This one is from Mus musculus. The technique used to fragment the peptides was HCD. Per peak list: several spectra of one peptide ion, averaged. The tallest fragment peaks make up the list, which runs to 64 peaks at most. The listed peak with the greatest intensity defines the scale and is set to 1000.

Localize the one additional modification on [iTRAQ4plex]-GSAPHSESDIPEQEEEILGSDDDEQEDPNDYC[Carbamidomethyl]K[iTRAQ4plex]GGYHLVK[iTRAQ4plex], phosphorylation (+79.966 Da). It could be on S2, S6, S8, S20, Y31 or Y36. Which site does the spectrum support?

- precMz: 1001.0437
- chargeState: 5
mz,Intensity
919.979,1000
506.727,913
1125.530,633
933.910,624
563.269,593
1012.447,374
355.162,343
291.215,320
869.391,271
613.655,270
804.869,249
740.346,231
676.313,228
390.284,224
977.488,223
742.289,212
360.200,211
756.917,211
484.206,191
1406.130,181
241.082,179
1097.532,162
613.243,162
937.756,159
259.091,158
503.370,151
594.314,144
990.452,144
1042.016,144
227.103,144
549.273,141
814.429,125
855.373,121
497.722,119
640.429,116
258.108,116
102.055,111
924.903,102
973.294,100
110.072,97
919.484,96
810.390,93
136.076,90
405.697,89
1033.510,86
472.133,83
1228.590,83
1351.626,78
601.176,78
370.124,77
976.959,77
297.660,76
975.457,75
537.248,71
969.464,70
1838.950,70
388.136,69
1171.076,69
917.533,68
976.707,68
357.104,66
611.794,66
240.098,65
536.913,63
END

Modification site S20, peptide [iTRAQ4plex]-GSAPHSESDIPEQEEEILGS[Phospho]DDDEQEDPNDYC[Carbamidomethyl]K[iTRAQ4plex]GGYHLVK[iTRAQ4plex]. The assignment to S20 agrees with y13+++ at 613.655, y13++ at 919.979 and y14++ at 977.488, while the assignment to Y31 does not. Take b9++ at 506.727, b16++ at 933.910 and b10 at 1125.530: this evidence fits S20 and not S8. Modification at S20 explains b9++ at 506.727, b16++ at 933.910 and b10 at 1125.530; modification at S6 does not.

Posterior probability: 99%
Marked peaks:
  291.215 y1
  390.284 y2
  503.370 y3
  640.429 y4
  917.533 y7
  756.917 y10++
  814.429 y11++
  1838.950 y13
  919.979 y13++
  613.655 y13+++
  977.488 y14++
  1042.016 y15++
  360.200 b3
  594.314 b5
  297.660 b5++
  810.390 b7
  405.697 b7++
  1012.447 b9
  506.727 b9++
  1125.530 b10
  563.269 b10++
  611.794 b11++
  1351.626 b12
  676.313 b12++
  740.346 b13++
  804.869 b14++
  869.391 b15++
  933.910 b16++
  990.452 b17++
  1097.532 y16-NH3++
  1406.130 y22-H3PO4++
  497.722 b9-H2O++
  924.903 b16-H2O++
  227.103 internal PE
  240.098 internal EQ-H2O
  241.082 internal EE-H2O
  258.108 internal EQ
  259.091 internal EE
  355.162 internal PEQ
  370.124 internal EEE-H2O
  388.136 internal EEE
  484.206 internal PEQE
  613.243 internal PEQEE
  742.289 internal PEQEEE
  102.055 immonium E
  110.072 immonium H
  136.076 immonium Y